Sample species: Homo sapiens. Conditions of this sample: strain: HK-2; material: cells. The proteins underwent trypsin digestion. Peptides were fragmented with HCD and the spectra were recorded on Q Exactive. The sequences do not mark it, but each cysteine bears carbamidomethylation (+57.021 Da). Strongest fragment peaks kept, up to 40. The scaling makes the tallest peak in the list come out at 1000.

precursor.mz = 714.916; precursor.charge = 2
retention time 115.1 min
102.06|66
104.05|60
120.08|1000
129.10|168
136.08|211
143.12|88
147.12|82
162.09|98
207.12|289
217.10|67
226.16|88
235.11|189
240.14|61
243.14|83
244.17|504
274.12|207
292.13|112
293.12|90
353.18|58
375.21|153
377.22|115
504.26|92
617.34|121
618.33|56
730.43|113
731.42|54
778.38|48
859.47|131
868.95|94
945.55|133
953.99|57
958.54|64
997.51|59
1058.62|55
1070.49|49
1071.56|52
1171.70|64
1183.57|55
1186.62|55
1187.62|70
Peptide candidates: {"EQLLTNVLETLR": "60%", "AADTIEALQKAGIK": "5%", "anything else": "35%"}
Another sequence also explains some of the peaks.
Identified fragments (first sequence): a1 (102.06), b3-H2O (353.18), y6 (730.43), y8 (945.55), y9 (1058.62), y10 (1171.70)